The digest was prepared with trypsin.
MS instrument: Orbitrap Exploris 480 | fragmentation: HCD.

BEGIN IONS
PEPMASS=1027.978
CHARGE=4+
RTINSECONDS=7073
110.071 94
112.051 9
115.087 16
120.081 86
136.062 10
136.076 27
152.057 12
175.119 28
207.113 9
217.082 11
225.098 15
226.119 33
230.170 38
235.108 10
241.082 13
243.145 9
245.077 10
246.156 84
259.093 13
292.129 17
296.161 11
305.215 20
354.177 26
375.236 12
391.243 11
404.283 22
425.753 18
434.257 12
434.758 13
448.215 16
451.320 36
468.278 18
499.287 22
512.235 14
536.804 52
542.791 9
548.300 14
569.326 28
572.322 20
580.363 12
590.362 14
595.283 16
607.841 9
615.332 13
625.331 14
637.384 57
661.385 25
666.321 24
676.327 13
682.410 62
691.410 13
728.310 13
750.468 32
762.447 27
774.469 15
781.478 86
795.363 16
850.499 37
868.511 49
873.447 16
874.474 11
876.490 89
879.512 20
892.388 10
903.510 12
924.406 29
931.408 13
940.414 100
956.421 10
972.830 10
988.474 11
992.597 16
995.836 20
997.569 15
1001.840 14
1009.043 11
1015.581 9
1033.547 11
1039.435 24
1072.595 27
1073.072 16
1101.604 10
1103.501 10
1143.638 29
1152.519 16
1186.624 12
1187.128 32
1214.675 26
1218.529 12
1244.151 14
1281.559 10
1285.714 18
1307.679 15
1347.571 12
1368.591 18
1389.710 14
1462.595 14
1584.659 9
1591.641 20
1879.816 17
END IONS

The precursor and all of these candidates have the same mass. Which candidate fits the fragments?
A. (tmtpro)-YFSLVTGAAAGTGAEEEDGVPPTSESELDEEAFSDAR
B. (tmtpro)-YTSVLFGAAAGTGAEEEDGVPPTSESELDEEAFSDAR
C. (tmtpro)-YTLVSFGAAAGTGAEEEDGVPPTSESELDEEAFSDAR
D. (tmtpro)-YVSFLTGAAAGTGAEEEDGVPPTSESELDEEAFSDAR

C

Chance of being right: 99%
Ion assignments:
F immonium: 120.081
Y immonium: 136.076
y(1): 175.119
SF-CO internal: 207.113
SE internal: 217.082
SF internal: 235.108
EE-H2O internal: 241.082
ED internal: 245.077
y(2): 246.156
EE internal: 259.093
SFG internal: 292.129
PPT internal: 296.161
cleaved tag: 305.215
y(4): 448.215
b(1): 468.278
PPTSE internal: 512.235
b(2): 569.326
y(5): 595.283
y(6): 666.321
b(3): 682.410
b(4): 781.478
y(7): 795.363
b(5)-H2O: 850.499
b(5): 868.511
y(8): 924.406
y(17)-H2O 2+: 931.408
y(17) 2+: 940.414
b(6)-H2O: 997.569
b(6): 1015.581
y(9): 1039.435
b(7): 1072.595
b(8): 1143.638
y(10): 1152.519
b(9): 1214.675
y(11): 1281.559
b(10): 1285.714
y(12): 1368.591
y(14): 1584.659
y(17): 1879.816